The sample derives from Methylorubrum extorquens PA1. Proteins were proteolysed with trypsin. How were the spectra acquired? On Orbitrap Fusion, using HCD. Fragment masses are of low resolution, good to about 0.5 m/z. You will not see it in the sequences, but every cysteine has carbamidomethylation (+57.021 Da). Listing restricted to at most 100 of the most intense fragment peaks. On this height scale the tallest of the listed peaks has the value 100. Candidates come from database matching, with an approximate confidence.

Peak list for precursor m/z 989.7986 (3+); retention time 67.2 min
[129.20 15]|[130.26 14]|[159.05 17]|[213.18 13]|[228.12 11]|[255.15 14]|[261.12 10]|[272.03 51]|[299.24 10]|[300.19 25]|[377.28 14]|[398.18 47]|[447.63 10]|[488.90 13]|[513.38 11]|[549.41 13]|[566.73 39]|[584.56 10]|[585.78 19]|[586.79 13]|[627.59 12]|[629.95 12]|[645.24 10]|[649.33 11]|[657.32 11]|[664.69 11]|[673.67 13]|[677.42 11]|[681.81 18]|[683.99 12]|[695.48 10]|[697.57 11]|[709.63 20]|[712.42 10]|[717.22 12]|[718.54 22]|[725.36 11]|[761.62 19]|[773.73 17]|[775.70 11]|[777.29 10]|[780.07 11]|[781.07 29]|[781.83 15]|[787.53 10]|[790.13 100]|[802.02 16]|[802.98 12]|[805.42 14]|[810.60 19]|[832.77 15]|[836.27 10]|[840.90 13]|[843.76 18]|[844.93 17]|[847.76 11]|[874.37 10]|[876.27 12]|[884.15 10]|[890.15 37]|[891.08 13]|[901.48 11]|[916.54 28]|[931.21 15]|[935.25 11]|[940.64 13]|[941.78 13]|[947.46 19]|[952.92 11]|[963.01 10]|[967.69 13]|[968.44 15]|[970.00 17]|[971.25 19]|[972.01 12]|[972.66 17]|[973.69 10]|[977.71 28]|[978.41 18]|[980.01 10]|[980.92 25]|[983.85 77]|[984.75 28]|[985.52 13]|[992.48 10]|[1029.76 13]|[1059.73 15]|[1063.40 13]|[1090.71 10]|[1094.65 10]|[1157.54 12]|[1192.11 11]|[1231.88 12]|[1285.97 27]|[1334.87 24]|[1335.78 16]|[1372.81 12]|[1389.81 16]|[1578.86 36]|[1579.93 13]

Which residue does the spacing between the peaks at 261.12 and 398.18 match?
The interval measures 137.06 and matches histidine (H), residue mass 137.06.

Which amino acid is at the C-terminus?
Lysine, i.e. K.

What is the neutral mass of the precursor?
2966.374 Da, calculated as (m/z − 1.00728) × 3.

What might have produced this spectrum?
WITANKEWCSIPDSFSEGFKADHNK
ID confidence: 99%

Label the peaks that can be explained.
129.20 [y1-H2O] | 261.12 [y2] | 272.03 [a2] | 300.19 [b2] | 398.18 [y3] | 513.38 [y4] | 566.73 [y10^2] | 683.99 [y12^2] | 695.48 [b11^2 or y6-NH3] | 712.42 [y6] | 790.13 [y14^2] | 890.15 [y16^2] | 916.54 [y8] | 970.00 [y17^2] | 983.85 [prec-H2O^3] | 1029.76 [b8] | 1063.40 [y18^2] | 1285.97 [b22^2] | 1334.87 [y23^2] | 1389.81 [b11] | 1578.86 [y14] | 1579.93 [y14 iso1]